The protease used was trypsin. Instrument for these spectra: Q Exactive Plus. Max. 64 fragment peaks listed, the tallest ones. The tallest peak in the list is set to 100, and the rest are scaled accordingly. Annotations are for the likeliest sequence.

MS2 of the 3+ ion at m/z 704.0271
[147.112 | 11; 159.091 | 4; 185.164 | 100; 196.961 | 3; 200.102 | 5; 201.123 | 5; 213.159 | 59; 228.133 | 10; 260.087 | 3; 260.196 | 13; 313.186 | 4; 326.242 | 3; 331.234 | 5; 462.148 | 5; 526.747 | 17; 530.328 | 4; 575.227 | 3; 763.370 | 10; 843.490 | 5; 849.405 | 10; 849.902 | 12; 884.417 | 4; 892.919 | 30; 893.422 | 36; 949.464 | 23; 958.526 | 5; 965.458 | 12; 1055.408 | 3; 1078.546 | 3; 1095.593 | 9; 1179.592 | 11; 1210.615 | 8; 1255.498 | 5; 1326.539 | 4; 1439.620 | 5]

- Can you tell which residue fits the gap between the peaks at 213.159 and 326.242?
  Peak-to-peak difference 113.083; matches leucine or isoleucine (L/I), residue mass 113.084.

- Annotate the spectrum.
  147.112: y1
260.196: y2
331.234: y3
530.328: y5
843.490: y8
958.526: y9
1095.593: y10
1210.615: y11
763.370: y14^2+
849.405: y16^2+
892.919: y17^2+
949.464: y18^2+
213.159: b2
326.242: b3
1078.546: y10-NH3
884.417: y17-NH3^2+
185.164: a2
200.102: internal AQ
201.123: internal IS
260.087: internal SGD
313.186: internal LAQ
849.902: y16^2+ M+1
893.422: y17^2+ M+1

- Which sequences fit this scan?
  IVISGDSDIDHDEALAQAIK
Conf.: 99%

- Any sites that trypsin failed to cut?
  No missed cleavages.

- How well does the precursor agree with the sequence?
  A theoretical m/z of 704.0269 puts the error at +0.2 ppm.

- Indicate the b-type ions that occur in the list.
  b2 and b3.

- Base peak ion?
  At m/z 185.164: a2, corresponding to the first 2 residues (IV), charge 1+, minus CO.